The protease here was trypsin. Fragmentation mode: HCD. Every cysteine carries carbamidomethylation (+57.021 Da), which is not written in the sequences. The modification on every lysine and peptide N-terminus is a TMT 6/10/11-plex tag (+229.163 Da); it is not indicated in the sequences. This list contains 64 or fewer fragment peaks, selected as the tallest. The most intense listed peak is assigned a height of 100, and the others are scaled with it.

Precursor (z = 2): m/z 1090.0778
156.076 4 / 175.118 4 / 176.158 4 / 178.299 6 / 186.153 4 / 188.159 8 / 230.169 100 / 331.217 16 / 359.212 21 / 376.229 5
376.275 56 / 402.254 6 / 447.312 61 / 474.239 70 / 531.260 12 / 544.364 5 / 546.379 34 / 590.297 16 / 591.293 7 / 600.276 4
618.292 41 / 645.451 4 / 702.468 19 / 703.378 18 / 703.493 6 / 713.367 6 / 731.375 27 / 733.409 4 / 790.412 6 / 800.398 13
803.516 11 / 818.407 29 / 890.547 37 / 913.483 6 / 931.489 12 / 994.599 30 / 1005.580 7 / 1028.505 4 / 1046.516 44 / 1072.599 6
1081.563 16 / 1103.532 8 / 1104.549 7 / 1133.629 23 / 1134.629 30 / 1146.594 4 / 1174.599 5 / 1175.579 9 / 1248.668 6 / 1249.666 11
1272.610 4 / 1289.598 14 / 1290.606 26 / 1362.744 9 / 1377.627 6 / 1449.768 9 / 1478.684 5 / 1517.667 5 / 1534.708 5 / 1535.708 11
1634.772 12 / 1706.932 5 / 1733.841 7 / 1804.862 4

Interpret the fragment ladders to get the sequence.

The precursor ion at m/z 1090.0778 carries charge 2+, so its neutral mass is 2178.141 Da.

We read the y series from the C-terminus, starting from water plus a proton (19.018):
y1 376.275: +357.257 = K(+229.16)
y2 447.312: +71.037 = A
y3 546.379: +99.067 = V
y4 645.451: +99.072 = V
y5 702.468: +57.017 = G
y6 803.516: +101.048 = T
y7 890.547: +87.031 = S
y8 1005.580: +115.033 = D
y ion 1133.629: +128.049 = a gap (could be Q, or A + G, in either order)
y ion 1248.668: +115.039 = D
Step from the final y ion to the whole peptide (MH+): 930.48 = a gap, left open

The b-ion series, read from the N-terminus, with a start of 1.007 (one proton):
b1 359.212: +358.205 = E with the terminal +229.16
b2 474.239: +115.027 = D
b3 531.260: +57.021 = G
b4 618.292: +87.032 = S
b5 731.375: +113.083 = L/I
b6 818.407: +87.032 = S
b7 931.489: +113.082 = L/I
b8 1046.516: +115.027 = D
b9 1103.532: +57.016 = G
b ion 1289.598: +186.066 = a gap (could be W, or A + D, or E + G, in either order)
b ion 1534.708: +245.110 = a gap, left open

From b 1103.532, y 1005.580 and the neutral mass: 71.04 = A

The match is the peptide EDGSLSLDGADSTGVVAK. Its calculated mass is 2178.142 Da. The ladders do not distinguish L from I.

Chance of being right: 99%
Fragment ions: {"230.17": "tag ion", "331.22": "a1", "359.21": "b1", "376.28": "y1", "447.31": "y2", "474.24": "b2", "531.26": "b3", "546.38": "y3", "590.30": "a4", "600.28": "b4-H2O", "618.29": "b4", "645.45": "y4", "702.47": "y5", "703.38": "a5", "713.37": "b5-H2O", "731.38": "b5", "790.41": "a6", "800.40": "b6-H2O", "803.52": "y6", "818.41": "b6", "890.55": "y7", "913.48": "b7-H2O", "931.49": "b7", "1005.58": "y8", "1028.51": "b8-H2O", "1046.52": "b8", "1081.56": "precursor-NH3++", "1103.53": "b9", "1133.63": "y10", "1134.63": "y10 13C", "1248.67": "y11", "1289.60": "b11", "1534.71": "b14"}